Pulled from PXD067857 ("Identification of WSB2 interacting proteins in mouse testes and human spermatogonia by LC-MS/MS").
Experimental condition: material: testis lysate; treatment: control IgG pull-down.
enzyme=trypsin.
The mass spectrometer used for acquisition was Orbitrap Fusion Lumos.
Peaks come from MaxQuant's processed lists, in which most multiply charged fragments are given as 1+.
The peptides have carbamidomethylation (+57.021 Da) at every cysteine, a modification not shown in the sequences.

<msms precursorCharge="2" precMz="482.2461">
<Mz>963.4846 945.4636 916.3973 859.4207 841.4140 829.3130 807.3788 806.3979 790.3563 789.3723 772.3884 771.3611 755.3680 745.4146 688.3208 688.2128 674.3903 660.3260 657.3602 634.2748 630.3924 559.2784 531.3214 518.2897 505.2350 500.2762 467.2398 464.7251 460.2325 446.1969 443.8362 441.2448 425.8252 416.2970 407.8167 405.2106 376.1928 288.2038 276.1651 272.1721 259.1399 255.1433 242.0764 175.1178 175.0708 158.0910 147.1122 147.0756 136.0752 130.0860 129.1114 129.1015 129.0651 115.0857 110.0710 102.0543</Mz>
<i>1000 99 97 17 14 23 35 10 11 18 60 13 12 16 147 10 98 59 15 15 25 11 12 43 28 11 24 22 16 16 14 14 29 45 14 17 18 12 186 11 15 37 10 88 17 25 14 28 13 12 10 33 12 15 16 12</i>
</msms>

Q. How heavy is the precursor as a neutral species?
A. Take the m/z, subtract 1.00728, multiply what remains by 2, and you get 962.478 Da.

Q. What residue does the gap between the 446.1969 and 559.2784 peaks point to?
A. Gap 113.0815: leucine or isoleucine (L/I), residue mass 113.0841.

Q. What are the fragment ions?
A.
y1 +R 175.1178
y2 +T 276.1651
y3 +E 405.2106
y4 +L 518.2897
y5 +R 674.3903
b2 +SS 175.0708
b4 +DR 446.1969
b5 +L 559.2784
b6 +E 688.3208
b7 +T 789.3723
y1-NH3 158.0910
y2-NH3 259.1399
y4-H2O 500.2762
y5-NH3 657.3602
y6-NH3 772.3884
y7-NH3 859.4207
b7-H2O 771.3611
a2 147.0756
a6 660.3260
precursor 963.4846
imm. E 102.0543
imm. R 129.1114

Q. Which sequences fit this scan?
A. SSDRLETR
How sure: very strong